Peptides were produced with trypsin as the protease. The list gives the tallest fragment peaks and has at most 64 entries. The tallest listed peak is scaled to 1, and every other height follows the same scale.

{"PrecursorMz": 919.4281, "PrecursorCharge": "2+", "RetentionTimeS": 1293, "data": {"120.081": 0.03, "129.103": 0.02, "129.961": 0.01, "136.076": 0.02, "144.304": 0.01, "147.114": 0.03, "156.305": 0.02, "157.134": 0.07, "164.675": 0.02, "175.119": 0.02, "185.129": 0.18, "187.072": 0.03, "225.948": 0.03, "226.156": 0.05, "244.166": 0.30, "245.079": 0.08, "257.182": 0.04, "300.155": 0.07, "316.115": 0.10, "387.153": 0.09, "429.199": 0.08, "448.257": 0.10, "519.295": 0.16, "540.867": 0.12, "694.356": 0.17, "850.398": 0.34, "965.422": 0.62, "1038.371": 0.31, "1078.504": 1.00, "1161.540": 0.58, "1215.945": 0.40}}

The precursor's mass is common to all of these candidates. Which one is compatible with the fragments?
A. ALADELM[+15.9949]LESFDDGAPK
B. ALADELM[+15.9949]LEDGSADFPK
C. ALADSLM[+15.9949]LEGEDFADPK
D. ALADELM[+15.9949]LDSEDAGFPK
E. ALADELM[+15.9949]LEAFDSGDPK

Chosen: D (ALADELM[+15.9949]LDSEDAGFPK).

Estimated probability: 98%
Ion assignments:
| m/z | ion |
|---|---|
| 120.08 | imm(F) |
| 129.10 | y1-H2O |
| 147.11 | y1 |
| 157.13 | a2 |
| 185.13 | b2 |
| 187.07 | AD internal |
| 226.16 | y2-H2O |
| 244.17 | y2 |
| 245.08 | DE internal |
| 300.16 | LAD internal |
| 316.12 | ADE internal |
| 429.20 | LADE internal |
| 448.26 | y4 |
| 519.30 | y5 |
| 850.40 | y8 |
| 965.42 | y9 |
| 1078.50 | y10 |
| 1161.54 | y11-CH4SO |